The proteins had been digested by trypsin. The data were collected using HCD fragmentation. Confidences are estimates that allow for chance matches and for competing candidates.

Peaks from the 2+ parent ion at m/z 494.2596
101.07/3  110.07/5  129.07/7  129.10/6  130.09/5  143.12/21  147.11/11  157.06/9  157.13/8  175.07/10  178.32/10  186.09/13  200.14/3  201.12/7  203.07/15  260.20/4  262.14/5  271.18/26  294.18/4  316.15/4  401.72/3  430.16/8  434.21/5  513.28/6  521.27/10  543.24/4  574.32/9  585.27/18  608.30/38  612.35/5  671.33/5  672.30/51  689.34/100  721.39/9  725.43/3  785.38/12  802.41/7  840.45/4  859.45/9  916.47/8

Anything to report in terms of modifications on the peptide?
Yes, namely deamidation on N5.

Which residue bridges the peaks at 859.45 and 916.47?
The residue mass of glycine (G) is 57.02, which matches the gap of 57.02.

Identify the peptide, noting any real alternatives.
AGGIN[+0.9840]GEQIK
Est. probability: 99%
Also possible: n/a

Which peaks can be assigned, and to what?
101.07 a2+
129.07 b2+
129.10 y1-H2O+
130.09 y1-NH3+
147.11 y1+
186.09 b3+
260.20 y2+
401.72 y7++
430.16 internal N[+0.9840]GEQ
574.32 y5+
671.33 y6-H2O+
689.34 y6+
859.45 y8+
916.47 y9+